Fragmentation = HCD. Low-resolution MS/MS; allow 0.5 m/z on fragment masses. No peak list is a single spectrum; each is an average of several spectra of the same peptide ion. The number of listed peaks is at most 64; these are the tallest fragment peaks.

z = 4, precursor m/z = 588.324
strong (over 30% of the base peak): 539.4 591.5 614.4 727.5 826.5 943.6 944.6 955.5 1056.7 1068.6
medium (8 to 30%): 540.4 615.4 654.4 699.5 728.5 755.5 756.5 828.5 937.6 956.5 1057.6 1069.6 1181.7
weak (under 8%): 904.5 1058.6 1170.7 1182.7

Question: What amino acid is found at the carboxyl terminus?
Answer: R, that is, arginine.

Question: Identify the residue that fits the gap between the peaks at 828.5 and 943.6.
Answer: The gap is 115.1, which matches aspartate (D), residue mass 115.0.

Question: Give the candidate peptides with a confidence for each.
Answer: RLSEAGITDLLILEATDHIGGR - 99%

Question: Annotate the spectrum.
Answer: 539.4 -> y(5), 591.5 -> y(11)^2, 614.4 -> b(6), 615.4 -> b(6) M+1, 654.4 -> y(6), 699.5 -> a(7), 727.5 -> b(7), 728.5 -> b(7) M+1, 755.5 -> y(7), 756.5 -> y(7) M+1, 826.5 -> y(8), 828.5 -> b(8), 937.6 -> y(9)-H2O, 943.6 -> b(9), 944.6 -> b(9) M+1, 955.5 -> y(9), 956.5 -> y(9) M+1, 1056.7 -> b(10), 1057.6 -> b(10) M+1, 1068.6 -> y(10), 1069.6 -> y(10) M+1, 1181.7 -> y(11), 1182.7 -> y(11) M+1

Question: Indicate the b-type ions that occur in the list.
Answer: b6, b7, b8, b9 and b10.

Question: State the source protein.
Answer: Polyamine oxidase 1 (MPAO1, O64411), residues 50 to 71.